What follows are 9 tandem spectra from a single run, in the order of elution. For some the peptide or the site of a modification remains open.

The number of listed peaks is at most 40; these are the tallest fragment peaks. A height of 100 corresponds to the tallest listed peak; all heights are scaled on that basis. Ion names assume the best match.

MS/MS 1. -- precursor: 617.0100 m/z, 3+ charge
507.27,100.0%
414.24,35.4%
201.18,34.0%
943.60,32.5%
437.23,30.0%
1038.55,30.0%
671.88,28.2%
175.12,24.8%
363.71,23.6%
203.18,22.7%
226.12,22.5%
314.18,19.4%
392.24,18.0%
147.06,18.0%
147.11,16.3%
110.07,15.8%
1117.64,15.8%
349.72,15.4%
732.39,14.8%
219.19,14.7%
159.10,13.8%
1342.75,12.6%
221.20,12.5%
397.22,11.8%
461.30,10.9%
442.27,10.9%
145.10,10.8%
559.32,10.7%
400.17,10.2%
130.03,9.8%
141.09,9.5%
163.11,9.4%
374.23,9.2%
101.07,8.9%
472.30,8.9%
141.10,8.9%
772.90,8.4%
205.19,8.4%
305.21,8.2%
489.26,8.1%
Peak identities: y1 +R = 175.12, y4 +PAA = 414.24, y6 +PK(+304.21) = 943.60, y6^2 = 472.30, y7 +C(+71.04) = 1117.64, y7^2 = 559.32, y9 +PQ = 1342.75, y9^2 = 671.88, b1 +(+304.21)-S = 392.24, b2 +D = 507.27, b4 +PQ = 732.39, y4-NH3 = 397.22, b2-H2O = 489.26, internal-PQ = 226.12, internal-PQC(+71.04) = 400.17, immonium Q = 101.07, intact tag = 305.21
Sequences that fit:
- (+304.21)-SDPQC(+71.04)PK(+304.21)PAAR: 0.90
Mods: an iTRAQ 8-plex tag on the N-terminus, propionamide on C5 and an iTRAQ 8-plex tag on K7
Precursor mass error: -3.0 ppm
Backbone bonds with an ion: 6 of 10
Neutral mass: 1848.008 Da
Order taken from the database: P3-Q4, P6-K7, P8-A10

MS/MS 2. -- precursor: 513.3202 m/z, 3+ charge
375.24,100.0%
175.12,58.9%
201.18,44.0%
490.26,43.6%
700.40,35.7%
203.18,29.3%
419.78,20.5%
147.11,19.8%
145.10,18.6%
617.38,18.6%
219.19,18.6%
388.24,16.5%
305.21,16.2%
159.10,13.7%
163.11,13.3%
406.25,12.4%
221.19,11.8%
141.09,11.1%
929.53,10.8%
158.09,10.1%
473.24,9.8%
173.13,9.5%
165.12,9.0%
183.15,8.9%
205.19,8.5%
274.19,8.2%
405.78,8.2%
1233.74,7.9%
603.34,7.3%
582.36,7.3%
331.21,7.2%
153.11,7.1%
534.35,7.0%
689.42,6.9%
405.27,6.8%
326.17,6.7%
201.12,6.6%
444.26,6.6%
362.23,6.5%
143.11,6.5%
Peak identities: y1 +R = 175.12, y2 +V = 274.19, y3 +T = 375.24, y4 +N(+0.98) = 490.26, y5 +L = 603.34, y6 +P = 700.40, b1 +(+304.21)-T = 406.25, b2^2 +K(+304.21) = 419.78, b5^2 +PLN(+0.98) = 582.36, y1-NH3 = 158.09, y4-NH3 = 473.24, internal-TV-CO = 173.13, internal-TV = 201.12, internal-PLN(+0.98) = 326.17, intact tag = 305.21
Sequences that fit:
- (+304.21)-TK(+304.21)PLN(+0.98)TVR: 0.99
Mods: an iTRAQ 8-plex tag on the N-terminus, an iTRAQ 8-plex tag on K2 and deamidation on N5
Precursor mass error: -4.0 ppm
Backbone bonds with an ion: 7 of 7
Neutral mass: 1536.939 Da
Order taken from the database: none

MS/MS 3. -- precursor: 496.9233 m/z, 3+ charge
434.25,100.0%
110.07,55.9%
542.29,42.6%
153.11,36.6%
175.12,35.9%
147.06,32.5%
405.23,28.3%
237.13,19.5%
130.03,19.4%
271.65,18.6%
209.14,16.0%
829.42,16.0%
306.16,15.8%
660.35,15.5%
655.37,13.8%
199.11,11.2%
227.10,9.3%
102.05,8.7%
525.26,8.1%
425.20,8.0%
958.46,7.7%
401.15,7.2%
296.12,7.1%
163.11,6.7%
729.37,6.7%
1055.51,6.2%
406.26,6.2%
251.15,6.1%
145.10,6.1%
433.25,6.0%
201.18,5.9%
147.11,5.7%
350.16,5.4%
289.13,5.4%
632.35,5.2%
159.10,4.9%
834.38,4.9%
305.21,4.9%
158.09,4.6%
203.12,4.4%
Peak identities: y1 +R = 175.12, y2 +M = 306.16, y3 +V = 405.23, y4 +H = 542.29, y4^2 = 271.65, y5 +I = 655.37, y6 +C(+71.04) = 829.42, y7 +E = 958.46, y8 +P = 1055.51, b1 +(+304.21)-E = 434.25, b3 +PE = 660.35, y1-NH3 = 158.09, y2-NH3 = 289.13, y4-NH3 = 525.26, a1 = 406.26, internal-PE-CO = 199.11, internal-HV-CO = 209.14, internal-PE = 227.10, internal-HV = 237.13, internal-IH = 251.15, internal-PEC(+71.04) = 401.15, internal-C(+71.04)IH = 425.20, immonium E = 102.05, immonium H = 110.07
Sequences that fit:
- (+304.21)-EPEC(+71.04)IHVMR: 0.90
Mods: an iTRAQ 8-plex tag on the N-terminus and propionamide on C4
Precursor mass error: -3.4 ppm
Backbone bonds with an ion: 8 of 8
Neutral mass: 1487.748 Da
Order taken from the database: none

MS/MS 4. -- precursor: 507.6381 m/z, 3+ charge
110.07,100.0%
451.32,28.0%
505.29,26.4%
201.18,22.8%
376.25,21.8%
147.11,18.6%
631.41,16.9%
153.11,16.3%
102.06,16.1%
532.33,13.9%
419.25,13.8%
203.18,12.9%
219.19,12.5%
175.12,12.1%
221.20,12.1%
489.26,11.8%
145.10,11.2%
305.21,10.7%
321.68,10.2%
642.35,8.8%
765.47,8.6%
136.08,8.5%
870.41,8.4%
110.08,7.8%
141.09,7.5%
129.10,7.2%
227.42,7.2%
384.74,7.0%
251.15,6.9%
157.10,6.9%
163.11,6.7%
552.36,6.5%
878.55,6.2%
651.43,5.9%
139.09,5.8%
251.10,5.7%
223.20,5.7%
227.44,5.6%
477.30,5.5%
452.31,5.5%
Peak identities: y1 +R = 175.12, y5 = 651.43, y6 +N = 765.47, y7 +I = 878.55, b1 +(+304.21)-A = 376.25, b2 +E = 505.29, b3 +H = 642.35, b3^2 = 321.68, a2 = 477.30, immonium E = 102.06, immonium H = 110.07
Sequences that fit:
- (+304.21)-AEHINIHLLR via the M+1 peak: 0.99
Mods: an iTRAQ 8-plex tag on the N-terminus
Backbone bonds with an ion: 6 of 9
Neutral mass: 1519.892 Da (M+1 peak)
Order taken from the database: I6-L9

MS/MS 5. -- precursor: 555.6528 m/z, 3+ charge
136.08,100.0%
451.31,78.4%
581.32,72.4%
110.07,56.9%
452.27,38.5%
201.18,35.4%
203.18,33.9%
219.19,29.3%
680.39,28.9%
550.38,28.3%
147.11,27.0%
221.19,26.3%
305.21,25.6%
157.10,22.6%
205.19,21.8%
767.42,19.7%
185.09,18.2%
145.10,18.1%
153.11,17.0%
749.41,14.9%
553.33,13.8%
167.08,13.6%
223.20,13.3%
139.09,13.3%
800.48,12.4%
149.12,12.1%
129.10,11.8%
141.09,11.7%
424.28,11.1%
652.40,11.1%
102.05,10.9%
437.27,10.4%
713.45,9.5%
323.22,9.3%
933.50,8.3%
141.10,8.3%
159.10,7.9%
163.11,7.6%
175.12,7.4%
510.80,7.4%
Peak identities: y1 +K(+304.21) = 451.31, y2 +V = 550.38, y3 +Y = 713.45, y4 +S = 800.48, b1 +(+304.21)-F = 452.27, b2 +E = 581.32, b3 +V = 680.39, b4 +S = 767.42, b4-H2O = 749.41, b6-H2O = 933.50, a1 = 424.28, a2 = 553.33, a3 = 652.40, internal-SP-CO = 157.10, internal-SP-H2O = 167.08, internal-SP = 185.09, immonium E = 102.05, immonium Y = 136.08, intact tag = 305.21
Sequences that fit:
- (+304.21)-FEVSPSYVK(+304.21) via the M+1 peak: 0.99
Mods: an iTRAQ 8-plex tag on the N-terminus and an iTRAQ 8-plex tag on K9
Backbone bonds with an ion: 8 of 8
From protein: SNF2 related chromatin remodeling ATPase 1 (SMARCA1, A0A452E1D0)
Taxon: Capra hircus
Neutral mass: 1663.937 Da (M+1 peak)
Order taken from the database: none

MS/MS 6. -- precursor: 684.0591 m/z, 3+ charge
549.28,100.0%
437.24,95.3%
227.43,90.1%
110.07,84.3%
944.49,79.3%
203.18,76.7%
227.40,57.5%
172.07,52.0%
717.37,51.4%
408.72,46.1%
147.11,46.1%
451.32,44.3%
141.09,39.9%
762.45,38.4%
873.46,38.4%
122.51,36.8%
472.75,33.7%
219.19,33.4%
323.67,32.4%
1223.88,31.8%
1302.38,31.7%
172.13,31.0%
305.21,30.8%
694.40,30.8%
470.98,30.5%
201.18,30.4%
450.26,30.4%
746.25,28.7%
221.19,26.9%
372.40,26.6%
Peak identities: y1 +K(+304.21) = 451.32, y4 +GGE = 694.40, b2 +(+304.21)-ED = 549.28, b4 +PA = 717.37, b6 +VG = 873.46, b7 +A = 944.49, intact tag = 305.21
Sequences that fit:
- (+304.21)-EDPAVGAVVLTGGEK(+304.21): 0.90
Mods: an iTRAQ 8-plex tag on the N-terminus and an iTRAQ 8-plex tag on K15
Precursor mass error: -0.6 ppm
Backbone bonds with an ion: 6 of 14
Neutral mass: 2049.155 Da
Order taken from the database: E1-D2, P3-A4, V5-G6, V8-T11, G12-E14

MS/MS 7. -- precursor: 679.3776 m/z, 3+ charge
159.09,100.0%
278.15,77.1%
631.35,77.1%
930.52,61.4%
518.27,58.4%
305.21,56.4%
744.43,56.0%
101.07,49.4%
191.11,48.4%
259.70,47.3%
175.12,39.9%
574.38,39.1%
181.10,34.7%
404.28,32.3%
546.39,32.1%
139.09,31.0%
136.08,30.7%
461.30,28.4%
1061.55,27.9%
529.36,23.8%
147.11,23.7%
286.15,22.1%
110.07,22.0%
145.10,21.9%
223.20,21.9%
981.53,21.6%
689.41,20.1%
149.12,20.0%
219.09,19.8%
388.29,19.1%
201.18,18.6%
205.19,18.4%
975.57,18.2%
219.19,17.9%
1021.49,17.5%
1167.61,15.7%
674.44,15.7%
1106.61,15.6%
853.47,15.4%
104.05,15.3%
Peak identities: y1 +R = 175.12, y4 +SQQ = 518.27, y5 +L = 631.35, y6 +L = 744.43, y7 +W = 930.52, y8 +M = 1061.55, b2 +K(+304.21)L = 546.39, b3 +Q = 674.44, b6 +ETA = 975.57, b7 +M = 1106.61, y2-NH3 = 286.15, b2-NH3 = 529.36, immonium Q = 101.07, immonium M = 104.05, immonium W = 159.09
Sequences that fit:
- K(+304.21)LQETAMWLLSQQR: 0.95
Mods: an iTRAQ 8-plex tag on K1
Precursor mass error: -4.0 ppm
Backbone bonds with an ion: 8 of 13
From protein: Uncharacterized protein (LOC102189753, A0A452FKE5)
Taxon: Capra hircus
Neutral mass: 2035.111 Da
Order taken from the database: K1-L2, E4-A6, S11-Q13

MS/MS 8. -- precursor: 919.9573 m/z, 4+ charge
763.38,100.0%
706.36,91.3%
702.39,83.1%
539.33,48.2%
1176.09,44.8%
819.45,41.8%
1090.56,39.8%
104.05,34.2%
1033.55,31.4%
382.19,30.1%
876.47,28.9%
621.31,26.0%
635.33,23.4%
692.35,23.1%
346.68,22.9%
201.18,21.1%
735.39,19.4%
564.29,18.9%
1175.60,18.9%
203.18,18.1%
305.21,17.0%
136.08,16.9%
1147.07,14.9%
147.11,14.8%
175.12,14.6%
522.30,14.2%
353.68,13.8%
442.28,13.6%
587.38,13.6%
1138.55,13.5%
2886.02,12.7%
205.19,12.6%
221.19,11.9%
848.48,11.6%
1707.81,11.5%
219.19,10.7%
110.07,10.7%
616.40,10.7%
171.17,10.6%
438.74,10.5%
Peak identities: y1 +R = 175.12, y4 +PLG = 442.28, y5 +P = 539.33, y6 +Y = 702.39, y10 = 1138.55, b3 +(+304.21)-SGD(+57.02) = 621.31, b4 +A = 692.35, b5 +A = 763.38, b6 +I = 876.47, b8 +VD = 1090.56, y5-NH3 = 522.30, b16-H2O^2 = 1147.07, a5 = 735.39, a6 = 848.48, internal-GK(+304.21)P = 587.38, immonium M = 104.05, immonium Y = 136.08
Sequences that fit:
- (+304.21)-SGD(+57.02)AAIVDMVP(+15.99)GK(+304.21)PMC(+57.02)VESFSDYPPLGR: 0.30
- (+304.21)-SGD(+57.02)AAIVDMVPGK(+304.21)PM(+15.99)C(+57.02)VESFSDYPPLGR: 0.05
Neutral mass: 3675.800 Da

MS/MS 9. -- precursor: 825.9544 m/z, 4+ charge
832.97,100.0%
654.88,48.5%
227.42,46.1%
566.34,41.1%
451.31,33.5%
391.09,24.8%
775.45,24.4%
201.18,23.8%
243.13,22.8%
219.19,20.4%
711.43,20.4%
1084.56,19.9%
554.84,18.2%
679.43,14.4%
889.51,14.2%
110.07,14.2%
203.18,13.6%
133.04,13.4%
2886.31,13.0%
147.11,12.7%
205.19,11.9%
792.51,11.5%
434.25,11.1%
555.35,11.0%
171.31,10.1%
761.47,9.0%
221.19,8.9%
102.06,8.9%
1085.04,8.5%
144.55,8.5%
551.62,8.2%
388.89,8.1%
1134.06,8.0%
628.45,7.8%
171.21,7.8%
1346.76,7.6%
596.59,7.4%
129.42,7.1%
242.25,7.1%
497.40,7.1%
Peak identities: y1 +K(+304.21) = 451.31, y2 +D = 566.34, y3 +L = 679.43, y4 +L = 792.51, b1 +(+304.21)-E = 434.25, b4^2 +K(+304.21)IE = 554.84, b6^2 +AE = 654.88, b7^2 +L = 711.43, b8^2 +Q = 775.45, b9^2 +D = 832.97, b10^2 +I = 889.51, b13^2 +C(+57.02)N(+0.98)D = 1084.56, y9-NH3 = 1346.76, internal-IE = 243.13, internal-C(+57.02)N(+0.98)D = 391.09, immonium E = 102.06, immonium C(cam) = 133.04
Sequences that fit:
- (+304.21)-EK(+304.21)IEAELQDIC(+57.02)N(+0.98)DVLELLDK(+304.21): 0.75
- (+304.21)-EK(+304.21)IEAELQDIC(+57.02)NDVLELLDK(+304.21) via the M+1 peak: 0.15
Neutral mass: 3299.788 Da

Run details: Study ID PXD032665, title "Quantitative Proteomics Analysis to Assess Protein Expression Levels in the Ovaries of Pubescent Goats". The sample is from Capra hircus. Conditions of this sample: strain: Anhui white goat; material: ovary; itraq mix: prepubertal and pubertal ovaries. Cleaved with trypsin. The instrument in this experiment was Q Exactive HF.